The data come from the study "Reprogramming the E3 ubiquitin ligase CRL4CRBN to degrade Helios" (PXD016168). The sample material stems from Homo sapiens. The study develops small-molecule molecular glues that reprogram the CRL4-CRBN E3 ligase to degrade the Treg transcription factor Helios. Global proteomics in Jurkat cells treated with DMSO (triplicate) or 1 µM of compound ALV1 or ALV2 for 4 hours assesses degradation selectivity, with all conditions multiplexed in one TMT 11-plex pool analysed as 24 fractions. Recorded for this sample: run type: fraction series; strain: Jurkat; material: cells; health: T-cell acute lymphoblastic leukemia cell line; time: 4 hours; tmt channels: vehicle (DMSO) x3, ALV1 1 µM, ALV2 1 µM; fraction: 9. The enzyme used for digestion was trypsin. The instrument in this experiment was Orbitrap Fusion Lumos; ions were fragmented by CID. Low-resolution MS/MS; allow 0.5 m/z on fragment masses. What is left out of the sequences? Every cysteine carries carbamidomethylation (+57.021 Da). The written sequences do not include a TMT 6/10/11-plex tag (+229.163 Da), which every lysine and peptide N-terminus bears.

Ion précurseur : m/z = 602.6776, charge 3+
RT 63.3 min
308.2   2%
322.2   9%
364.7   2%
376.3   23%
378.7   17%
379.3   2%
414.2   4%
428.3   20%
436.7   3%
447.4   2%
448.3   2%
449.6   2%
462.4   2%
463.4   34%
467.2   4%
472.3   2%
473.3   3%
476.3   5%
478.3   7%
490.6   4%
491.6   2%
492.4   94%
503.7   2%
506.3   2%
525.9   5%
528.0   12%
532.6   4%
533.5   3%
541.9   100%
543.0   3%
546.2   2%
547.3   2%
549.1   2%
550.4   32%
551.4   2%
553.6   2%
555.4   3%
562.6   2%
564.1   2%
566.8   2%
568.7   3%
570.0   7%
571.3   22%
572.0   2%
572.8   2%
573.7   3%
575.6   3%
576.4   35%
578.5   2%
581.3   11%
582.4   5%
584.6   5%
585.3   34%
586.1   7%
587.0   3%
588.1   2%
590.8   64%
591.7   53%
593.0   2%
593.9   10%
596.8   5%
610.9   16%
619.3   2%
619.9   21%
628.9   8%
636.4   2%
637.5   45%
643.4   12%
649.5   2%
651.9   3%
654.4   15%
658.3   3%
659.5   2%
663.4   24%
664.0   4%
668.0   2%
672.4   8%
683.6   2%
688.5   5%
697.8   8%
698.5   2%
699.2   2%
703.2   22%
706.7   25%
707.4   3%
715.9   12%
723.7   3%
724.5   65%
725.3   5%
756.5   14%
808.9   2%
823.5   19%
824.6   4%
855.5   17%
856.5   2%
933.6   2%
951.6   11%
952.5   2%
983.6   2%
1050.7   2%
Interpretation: EFHIVQVSSSSK
P(correct): 99%
PTMs: only the fixed ones
Bonds covered: 10 of 11
Protein: Trafficking protein particle complex subunit 8 (TRAPPC8, Q9Y2L5)
Location: 1119-1130
Organism: Homo sapiens
Ion assignments: {"322.2": "b3(2+)", "376.3": "y1", "378.7": "b4(2+)", "428.3": "b5(2+)", "463.4": "y2", "476.3": "y7(2+)", "478.3": "a2", "492.4": "b6(2+)", "506.3": "b2", "525.9": "y8(2+)", "541.9": "b7(2+)", "550.4": "y3", "551.4": "y3 isotope", "576.4": "b8-H2O(2+)", "585.3": "b8(2+)", "619.9": "b9-H2O(2+)", "628.9": "b9(2+)", "637.5": "y4", "643.4": "b3", "663.4": "b10-H2O(2+)", "672.4": "b10(2+)", "724.5": "y5", "725.3": "y5 isotope", "756.5": "b4", "823.5": "y6", "824.6": "y6 isotope", "855.5": "b5", "856.5": "b5 isotope", "951.6": "y7", "952.5": "y7 isotope", "1050.7": "y8"}